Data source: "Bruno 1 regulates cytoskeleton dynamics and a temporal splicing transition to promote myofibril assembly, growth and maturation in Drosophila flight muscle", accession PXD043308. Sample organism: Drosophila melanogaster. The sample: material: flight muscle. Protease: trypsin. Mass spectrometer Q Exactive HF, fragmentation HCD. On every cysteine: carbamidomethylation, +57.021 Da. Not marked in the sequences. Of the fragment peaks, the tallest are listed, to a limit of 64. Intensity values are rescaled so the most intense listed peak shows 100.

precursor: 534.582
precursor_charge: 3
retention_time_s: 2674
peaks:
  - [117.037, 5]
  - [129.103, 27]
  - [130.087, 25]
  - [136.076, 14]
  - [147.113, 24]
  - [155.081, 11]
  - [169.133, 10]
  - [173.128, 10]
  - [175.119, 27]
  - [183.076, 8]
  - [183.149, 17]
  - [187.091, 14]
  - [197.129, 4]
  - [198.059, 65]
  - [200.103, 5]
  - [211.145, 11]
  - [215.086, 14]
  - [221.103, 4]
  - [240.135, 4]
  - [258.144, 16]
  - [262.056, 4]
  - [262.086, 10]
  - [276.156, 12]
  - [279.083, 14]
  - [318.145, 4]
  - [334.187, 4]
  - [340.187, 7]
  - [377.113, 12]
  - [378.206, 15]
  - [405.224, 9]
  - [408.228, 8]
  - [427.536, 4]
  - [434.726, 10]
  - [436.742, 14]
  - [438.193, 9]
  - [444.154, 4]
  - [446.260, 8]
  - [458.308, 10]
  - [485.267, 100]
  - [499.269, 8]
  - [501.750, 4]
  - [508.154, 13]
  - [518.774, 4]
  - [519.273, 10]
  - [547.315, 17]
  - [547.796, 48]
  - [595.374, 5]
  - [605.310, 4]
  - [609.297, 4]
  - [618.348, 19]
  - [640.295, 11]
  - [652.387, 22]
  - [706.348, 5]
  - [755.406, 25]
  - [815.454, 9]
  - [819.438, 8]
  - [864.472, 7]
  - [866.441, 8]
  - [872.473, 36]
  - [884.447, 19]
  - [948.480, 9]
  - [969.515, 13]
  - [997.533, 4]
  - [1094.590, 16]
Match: MM(+15.99)NDPLEHATGIEK
ID confidence: 70%
Not ruled out: M(+15.99)MNDPLEHATGIEK (30%)
From protein: RH49324p (COX5B, Q86NN8)
Marked peaks, taking the likeliest candidate: [(147.113, "y1"), (276.156, "y2"), (446.260, "y4"), (547.315, "y5"), (618.348, "y6"), (755.406, "y7"), (378.206, "y7^2+"), (884.447, "y8"), (997.533, "y9"), (499.269, "y9^2+"), (1094.590, "y10"), (547.796, "y10^2+"), (605.310, "y11^2+"), (279.083, "b2"), (508.154, "b4"), (129.103, "y1-18"), (130.087, "y1-17"), (258.144, "y2-18"), (866.441, "y8-18"), (215.086, "b2-64"), (444.154, "b4-64"), (340.187, "int(PLE)"), (377.113, "int(M(+15.99)ND)")]